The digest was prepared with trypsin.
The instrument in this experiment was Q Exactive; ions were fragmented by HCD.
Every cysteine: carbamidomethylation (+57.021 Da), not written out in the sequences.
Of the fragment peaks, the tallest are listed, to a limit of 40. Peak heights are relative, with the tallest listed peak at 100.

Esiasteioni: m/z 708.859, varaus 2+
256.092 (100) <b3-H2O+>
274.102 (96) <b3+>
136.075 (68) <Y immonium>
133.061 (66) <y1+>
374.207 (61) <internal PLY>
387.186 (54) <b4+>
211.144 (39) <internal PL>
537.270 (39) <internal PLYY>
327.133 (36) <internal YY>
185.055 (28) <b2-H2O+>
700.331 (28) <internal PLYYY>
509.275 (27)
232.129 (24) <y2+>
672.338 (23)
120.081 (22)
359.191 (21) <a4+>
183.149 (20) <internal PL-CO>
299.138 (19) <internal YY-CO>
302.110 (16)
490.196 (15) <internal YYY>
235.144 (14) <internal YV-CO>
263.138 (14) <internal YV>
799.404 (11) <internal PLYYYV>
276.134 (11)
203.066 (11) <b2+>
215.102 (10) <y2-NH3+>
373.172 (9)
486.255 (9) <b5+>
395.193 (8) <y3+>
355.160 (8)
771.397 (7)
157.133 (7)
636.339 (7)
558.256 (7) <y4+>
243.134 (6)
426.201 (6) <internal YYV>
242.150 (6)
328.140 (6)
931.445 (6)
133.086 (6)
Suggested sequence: DSAIVPLYYYVN, probability 99%
Formula: C68H97N13O20
Calculated monoisotopic mass: 1415.6973 Da
Share of listed intensity explained: 83%
Bonds covered: 8 of 11
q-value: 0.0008
Measured neutral mass: 1415.703 Da
Termini: one end was not made by the enzyme
Order not shown by the fragments: D1-S2, P6-Y8